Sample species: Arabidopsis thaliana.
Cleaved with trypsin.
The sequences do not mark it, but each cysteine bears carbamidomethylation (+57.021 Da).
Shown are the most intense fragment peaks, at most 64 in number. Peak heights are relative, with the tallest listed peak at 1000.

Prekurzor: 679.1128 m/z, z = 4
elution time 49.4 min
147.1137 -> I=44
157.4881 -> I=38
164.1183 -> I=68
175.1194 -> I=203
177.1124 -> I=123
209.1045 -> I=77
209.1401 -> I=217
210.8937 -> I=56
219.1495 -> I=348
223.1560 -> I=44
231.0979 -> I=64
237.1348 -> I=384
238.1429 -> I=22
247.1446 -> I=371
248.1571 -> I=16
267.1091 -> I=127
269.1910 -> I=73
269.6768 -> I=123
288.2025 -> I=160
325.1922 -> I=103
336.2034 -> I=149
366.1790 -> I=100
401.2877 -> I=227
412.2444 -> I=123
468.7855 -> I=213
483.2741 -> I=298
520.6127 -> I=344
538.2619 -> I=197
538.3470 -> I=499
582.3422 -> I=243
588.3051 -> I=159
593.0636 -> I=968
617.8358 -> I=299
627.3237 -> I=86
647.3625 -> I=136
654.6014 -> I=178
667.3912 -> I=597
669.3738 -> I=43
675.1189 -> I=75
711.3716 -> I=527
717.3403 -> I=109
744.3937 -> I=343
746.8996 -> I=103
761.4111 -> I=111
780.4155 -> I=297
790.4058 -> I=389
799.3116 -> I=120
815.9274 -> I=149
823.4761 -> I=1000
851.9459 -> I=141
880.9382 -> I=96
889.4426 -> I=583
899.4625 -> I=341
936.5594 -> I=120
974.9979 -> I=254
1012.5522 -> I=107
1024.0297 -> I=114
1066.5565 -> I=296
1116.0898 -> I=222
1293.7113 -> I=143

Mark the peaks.
  175.1194 y1 +R
  288.2025 y2 +L
  401.2877 y3 +L
  538.3470 y4 +H
  269.6768 y4^2+
  667.3912 y5 +E
  823.4761 y7 +GV
  412.2444 y7^2+
  936.5594 y8 +I
  468.7855 y8^2+
  1293.7113 y11 +VEE
  647.3625 y11^2+
  780.4155 y13^2+ +HE
  520.6127 y13^3+
  815.9274 y14^2+ +A
  1066.5565 y19^2+
  711.3716 y19^3+
  1116.0898 y20^2+ +V
  744.3937 y20^3+
  247.1446 b2 +VF
  483.2741 b4 +VH
  582.3422 b5 +V
  669.3738 b6 +S
  899.4625 b8 +TE
  1012.5522 b9 +I
  889.4426 b16^2+
  1024.0297 b19^2+ +IGV
  325.1922 y5-H2O^2+
  219.1495 a2
  209.1045 internal AH
  209.1401 internal VH-CO
  231.0979 internal TE
  237.1348 internal VH
  267.1091 internal HE
  336.2034 internal VHV
  366.1790 internal HEV

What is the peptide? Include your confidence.
VFVHVSTEIAAHEVEEIGVEHLLR - 99%

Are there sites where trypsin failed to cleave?
None were missed.

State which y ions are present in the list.
y1, y2, y3, y4, y5, y7, y8, y11, y13, y14, y19 and y20.

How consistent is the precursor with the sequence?
Theoretical m/z = 679.1132, thus error = -0.5 ppm.